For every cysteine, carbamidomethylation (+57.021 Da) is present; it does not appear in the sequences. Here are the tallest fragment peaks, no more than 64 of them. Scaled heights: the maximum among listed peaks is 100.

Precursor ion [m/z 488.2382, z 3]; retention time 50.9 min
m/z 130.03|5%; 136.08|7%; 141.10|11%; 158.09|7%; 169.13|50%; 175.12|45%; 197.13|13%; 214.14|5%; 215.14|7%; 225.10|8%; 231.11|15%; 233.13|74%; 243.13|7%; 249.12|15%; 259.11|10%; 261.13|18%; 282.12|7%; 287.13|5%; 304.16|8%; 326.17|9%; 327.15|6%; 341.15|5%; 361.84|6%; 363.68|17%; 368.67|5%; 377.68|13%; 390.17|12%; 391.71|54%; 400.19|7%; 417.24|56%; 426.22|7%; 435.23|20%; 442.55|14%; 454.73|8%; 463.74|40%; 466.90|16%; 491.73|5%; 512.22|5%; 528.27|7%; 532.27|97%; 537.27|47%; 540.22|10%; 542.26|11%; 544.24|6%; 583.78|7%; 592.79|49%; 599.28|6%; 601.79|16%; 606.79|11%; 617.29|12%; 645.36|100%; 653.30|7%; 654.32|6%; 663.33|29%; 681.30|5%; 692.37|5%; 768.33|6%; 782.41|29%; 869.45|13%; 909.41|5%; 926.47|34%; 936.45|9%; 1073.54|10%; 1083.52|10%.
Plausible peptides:
1. M(ox)LEFGSHLDLER (prob. 99%)
Elemental formula: C63H99N17O21S
Calculated monoisotopic mass: 1461.6922 Da
Share of listed intensity explained: 72%
Cleavages seen: 10 of 11
Fragment assignments: 158.09 [y1-NH3+]; 175.12 [y1+]; 197.13 [b2-CH4SO+]; 215.14 [internal-LE-CO]; 225.10 [internal-SH]; 233.13 [a2+]; 243.13 [internal-LE]; 261.13 [b2+]; 282.12 [internal-GSH]; 287.13 [y2-NH3+]; 304.16 [y2+]; 326.17 [b3-CH4SO+]; 390.17 [b3+]; 391.71 [y6++]; 417.24 [y3+]; 426.22 [y7-H2O++]; 435.23 [y7++]; 454.73 [y8-H2O++]; 463.74 [y8++]; 466.90 [parent-CH4SO+++]; 528.27 [y9-H2O++]; 532.27 [y4+]; 537.27 [y9++]; 592.79 [y10-H2O++]; 601.79 [y10++]; 617.29 [b6-CH4SO+]; 645.36 [y5+]; 681.30 [b6+]; 782.41 [y6+]; 869.45 [y7+]; 926.47 [y8+]; 1073.54 [y9+]

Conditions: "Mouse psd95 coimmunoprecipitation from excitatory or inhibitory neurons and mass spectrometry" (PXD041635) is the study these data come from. The material is from Mus musculus. GFP nanobody immunoisolation; DTT reduction, IAA alkylation, TCA/acetone precipitation, trypsin/LysC digestion, HLB desalting; 20% of peptides analysed by nano-LC-MS/MS on a Q Exactive Plus with an 85 min gradient. The sample: genotype: PSD95-GFP knock-in, Cre in CaMKII excitatory neurons; neuron type: excitatory; extract: GFP nanobody pull-down of PSD95 complexes. The digest was prepared with trypsin. The peptide ions were fragmented by HCD.